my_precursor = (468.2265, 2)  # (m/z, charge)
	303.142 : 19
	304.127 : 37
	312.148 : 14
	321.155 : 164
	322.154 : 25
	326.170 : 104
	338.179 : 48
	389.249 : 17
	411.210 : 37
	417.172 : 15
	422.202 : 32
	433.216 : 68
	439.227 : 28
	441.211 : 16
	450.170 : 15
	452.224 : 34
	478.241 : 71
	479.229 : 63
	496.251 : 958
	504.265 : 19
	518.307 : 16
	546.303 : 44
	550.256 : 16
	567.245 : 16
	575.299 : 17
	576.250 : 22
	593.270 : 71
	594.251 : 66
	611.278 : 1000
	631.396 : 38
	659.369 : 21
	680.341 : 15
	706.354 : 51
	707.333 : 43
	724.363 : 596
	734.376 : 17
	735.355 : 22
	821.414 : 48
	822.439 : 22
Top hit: unknown
Observed mass: 934.438 Da

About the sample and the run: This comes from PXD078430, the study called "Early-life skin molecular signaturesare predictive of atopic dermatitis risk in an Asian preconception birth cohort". Sample from Homo sapiens. Sample conditions: material: skin tape strip (antecubital fossa); time: month 3. Proteins were proteolysed with trypsin. The instrument was Orbitrap Eclipse, and the fragmentation method was HCD.